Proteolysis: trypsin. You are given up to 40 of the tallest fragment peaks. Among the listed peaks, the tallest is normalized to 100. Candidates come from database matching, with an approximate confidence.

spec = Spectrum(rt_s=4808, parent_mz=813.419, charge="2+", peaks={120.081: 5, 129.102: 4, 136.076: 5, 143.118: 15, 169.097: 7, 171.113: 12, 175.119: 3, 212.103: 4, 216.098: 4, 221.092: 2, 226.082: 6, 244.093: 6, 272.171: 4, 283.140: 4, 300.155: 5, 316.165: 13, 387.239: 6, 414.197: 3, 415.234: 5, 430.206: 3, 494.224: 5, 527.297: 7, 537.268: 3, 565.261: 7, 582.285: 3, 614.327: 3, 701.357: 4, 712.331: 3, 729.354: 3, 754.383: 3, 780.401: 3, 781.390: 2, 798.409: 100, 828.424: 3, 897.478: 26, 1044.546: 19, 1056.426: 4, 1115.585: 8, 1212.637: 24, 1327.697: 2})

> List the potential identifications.
  GIENPAFVPSSPGTPR [very high, 99%]

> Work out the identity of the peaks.
| m/z | ion |
|---|---|
| 175.119 | y1 |
| 272.171 | y2 |
| 527.297 | y5 |
| 614.327 | y6 |
| 701.357 | y7 |
| 798.409 | y8 |
| 897.478 | y9 |
| 1044.546 | y10 |
| 1115.585 | y11 |
| 1212.637 | y12 |
| 171.113 | b2 |
| 300.155 | b3 |
| 414.197 | b4 |
| 582.285 | b6 |
| 729.354 | b7 |
| 828.424 | b8 |
| 780.401 | y8-H2O |
| 781.390 | y8-NH3 |
| 494.224 | b5-NH3 |
| 565.261 | b6-NH3 |
| 712.331 | b7-NH3 |
| 143.118 | a2 |
| 169.097 | int PA |
| 212.103 | int NP |
| 216.098 | int EN-CO |
| 226.082 | int EN-H2O |
| 244.093 | int EN |
| 283.140 | int NPA |
| 316.165 | int PAF |
| 415.234 | int PAFV |
| 430.206 | int NPAF |
| 120.081 | immonium F |

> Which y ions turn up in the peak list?
y1, y2, y5, y6, y7, y8, y9, y10, y11 and y12.

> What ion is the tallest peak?
Peak at m/z 798.409, assigned y8: the last 8 residues (PSSPGTPR), charge 1+.